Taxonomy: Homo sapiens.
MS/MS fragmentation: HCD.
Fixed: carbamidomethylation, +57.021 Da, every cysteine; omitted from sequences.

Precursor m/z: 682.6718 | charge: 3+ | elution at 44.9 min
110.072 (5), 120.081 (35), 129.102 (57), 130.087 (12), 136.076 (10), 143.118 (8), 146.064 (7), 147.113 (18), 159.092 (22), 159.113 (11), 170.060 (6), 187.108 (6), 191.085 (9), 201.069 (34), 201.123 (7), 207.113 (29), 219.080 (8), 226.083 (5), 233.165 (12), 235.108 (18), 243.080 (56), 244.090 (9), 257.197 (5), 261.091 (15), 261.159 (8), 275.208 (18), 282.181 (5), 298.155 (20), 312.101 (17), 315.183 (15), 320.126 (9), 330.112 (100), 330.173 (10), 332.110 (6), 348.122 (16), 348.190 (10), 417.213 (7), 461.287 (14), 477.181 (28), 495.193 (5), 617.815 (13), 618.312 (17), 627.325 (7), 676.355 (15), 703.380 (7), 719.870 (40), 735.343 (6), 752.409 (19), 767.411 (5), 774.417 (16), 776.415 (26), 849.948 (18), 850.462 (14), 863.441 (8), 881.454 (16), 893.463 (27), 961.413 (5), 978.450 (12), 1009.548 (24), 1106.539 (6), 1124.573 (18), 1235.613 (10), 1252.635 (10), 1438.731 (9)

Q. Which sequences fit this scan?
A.
1) (ac)-SMSFLSVQDKEAGYWKK | 0.99

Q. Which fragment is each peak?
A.
F immonium	120.081
y1-H2O	129.102
y1-NH3	130.087
Y immonium	136.076
y1	147.113
W immonium	159.092
int(SV-CO)	159.113
int(SV)	187.108
int(MS-CO)	191.085
int(MS-H2O)	201.069
int(LS)	201.123
int(SF-CO)	207.113
int(MS)	219.080
int(FL-CO)	233.165
int(SF)	235.108
b2-H2O	243.080
y2-H2O	257.197
b2	261.091
int(FL)	261.159
y2	275.208
int(WK)	315.183
a3	320.126
b3-H2O	330.112
b3	348.122
int(SFL)	348.190
y3	461.287
b4-H2O	477.181
b4	495.193
y10-H2O++	617.815
y10-NH3++	618.312
y11++	676.355
y12++	719.870
y6	752.409
y13-H2O++	767.411
y13++	776.415
y14++	849.948
y7-H2O	863.441
y7	881.454
y15++	893.463
y8	1009.548
y9	1124.573
y10-NH3	1235.613
y10	1252.635
y12	1438.731

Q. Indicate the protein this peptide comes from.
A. F-box only protein 15 (FBXO15, Q8NCQ5), residues 140 to 156.

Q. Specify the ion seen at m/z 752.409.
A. m/z 752.409 is y6: the last 6 residues (AGYWKK), charge 1+.

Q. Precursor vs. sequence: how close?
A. The expected m/z is 682.6715, making the error +0.4 ppm.

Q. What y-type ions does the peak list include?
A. y1, y2, y3, y6, y7, y8, y9, y10, y11, y12, y13, y14 and y15.